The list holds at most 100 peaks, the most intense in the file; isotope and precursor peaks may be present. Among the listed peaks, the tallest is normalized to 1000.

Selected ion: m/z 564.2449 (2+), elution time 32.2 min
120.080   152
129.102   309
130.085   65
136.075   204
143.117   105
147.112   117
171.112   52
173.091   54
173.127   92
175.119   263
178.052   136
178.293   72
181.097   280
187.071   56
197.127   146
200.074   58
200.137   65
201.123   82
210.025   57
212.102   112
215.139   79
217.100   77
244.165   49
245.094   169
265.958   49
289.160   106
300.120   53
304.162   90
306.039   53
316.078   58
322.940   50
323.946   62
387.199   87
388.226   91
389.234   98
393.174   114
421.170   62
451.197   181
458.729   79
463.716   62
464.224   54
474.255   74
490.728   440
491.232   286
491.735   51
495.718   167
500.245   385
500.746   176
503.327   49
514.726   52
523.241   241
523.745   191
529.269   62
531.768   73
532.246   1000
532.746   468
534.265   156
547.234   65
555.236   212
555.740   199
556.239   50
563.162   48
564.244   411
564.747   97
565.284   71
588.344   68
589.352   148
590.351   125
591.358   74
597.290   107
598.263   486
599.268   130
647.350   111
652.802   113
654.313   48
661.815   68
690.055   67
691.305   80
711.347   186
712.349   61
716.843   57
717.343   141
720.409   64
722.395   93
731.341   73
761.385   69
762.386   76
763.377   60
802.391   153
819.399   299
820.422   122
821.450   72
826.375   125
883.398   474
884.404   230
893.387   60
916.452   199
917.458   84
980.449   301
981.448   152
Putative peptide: M(+15.99)PGDLFM(+15.99)ER (confidence 99%)
Mods: oxidation on M1 and oxidation on M7 | Formula: C47H74N12O16S2 | Calculated mass: 1126.4787 Da | Precursor mass error: -3.1 ppm | Bonds covered: 8 of 8 | Measured neutral mass: 1126.475 Da | Order not shown by the fragments: none
What each peak is: 532.246 [precursor-CH4SO^2+]; 598.263 [y4]; 883.398 [y7]; 532.746 [precursor-CH4SO^2+ iso1]; 490.728 [y8^2+]; 564.244 [precursor^2+]; 980.449 [y8]; 819.399 [y7-CH4SO]; 491.232 [y8^2+ iso1]; 181.097 [b2-CH4SO]; 175.119 [y1]; 884.404 [y7 iso1]; 555.236 [precursor-H2O^2+]; 916.452 [y8-CH4SO]; 555.740 [precursor-H2O^2+ iso1]; 711.347 [y5]; 451.197 [y3]; 245.094 [b2]; 534.265 [y4-CH4SO]; 120.080 [Imm-F]; 981.448 [y8 iso1]; 599.268 [y4 iso1]; 826.375 [y6]; 647.350 [y5-CH4SO]; 564.747 [precursor^2+ iso1]; 304.162 [y2]; 387.199 [y3-CH4SO]; 917.458 [y8-CH4SO iso1]; 458.729 [y8-CH4SO^2+]; 217.100 [a2]; 712.349 [y5 iso1]; 491.735 [y8^2+ iso2]; 556.239 [precursor-H2O^2+ iso2]

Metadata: The peptides result from digestion with trypsin. These are HCD spectra acquired on LTQ Orbitrap Elite.